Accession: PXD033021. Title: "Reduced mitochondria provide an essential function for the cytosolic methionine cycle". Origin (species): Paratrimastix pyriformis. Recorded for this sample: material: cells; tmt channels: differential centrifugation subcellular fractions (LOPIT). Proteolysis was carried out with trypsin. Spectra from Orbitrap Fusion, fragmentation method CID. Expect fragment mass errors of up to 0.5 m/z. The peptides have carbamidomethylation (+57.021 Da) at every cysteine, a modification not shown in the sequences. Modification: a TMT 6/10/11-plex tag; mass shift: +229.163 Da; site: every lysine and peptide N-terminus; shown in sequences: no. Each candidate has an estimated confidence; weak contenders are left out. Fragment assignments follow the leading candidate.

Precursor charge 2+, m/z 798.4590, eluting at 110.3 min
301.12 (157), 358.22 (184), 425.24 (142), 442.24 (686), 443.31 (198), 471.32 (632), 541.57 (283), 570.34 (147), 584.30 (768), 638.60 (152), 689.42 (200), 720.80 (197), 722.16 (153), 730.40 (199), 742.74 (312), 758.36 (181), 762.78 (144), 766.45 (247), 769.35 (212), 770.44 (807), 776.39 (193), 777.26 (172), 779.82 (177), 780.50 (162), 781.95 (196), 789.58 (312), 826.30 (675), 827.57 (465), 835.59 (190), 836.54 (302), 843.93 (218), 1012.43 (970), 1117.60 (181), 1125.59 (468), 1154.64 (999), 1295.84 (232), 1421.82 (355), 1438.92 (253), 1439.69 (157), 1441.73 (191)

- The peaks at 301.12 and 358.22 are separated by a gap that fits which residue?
  That is a gap of 57.10, so it matches glycine (G) (residue mass 57.02).

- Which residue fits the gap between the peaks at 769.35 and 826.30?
  Measured gap 56.95 versus residue mass 57.02: a match to glycine (G).

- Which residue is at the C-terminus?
  The residue is arginine (R).

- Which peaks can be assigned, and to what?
  y4 at 442.24, y7 at 769.35, y8 at 826.30, y9 at 1012.43, y10 at 1125.59, y12 at 1295.84, b1 at 301.12, b2 at 358.22, b3 at 471.32, b4 at 584.30, b5 at 770.44, b6 at 827.57, b9 at 1154.64, b12 at 1421.82, y4-NH3 at 425.24, precursor-H2O²⁺ at 789.58

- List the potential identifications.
  * AGLLWGPTEPAVR 99%

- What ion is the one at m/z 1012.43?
  The signal at m/z 1012.43 is annotated y9: the last 9 residues (WGPTEPAVR), charge 1+.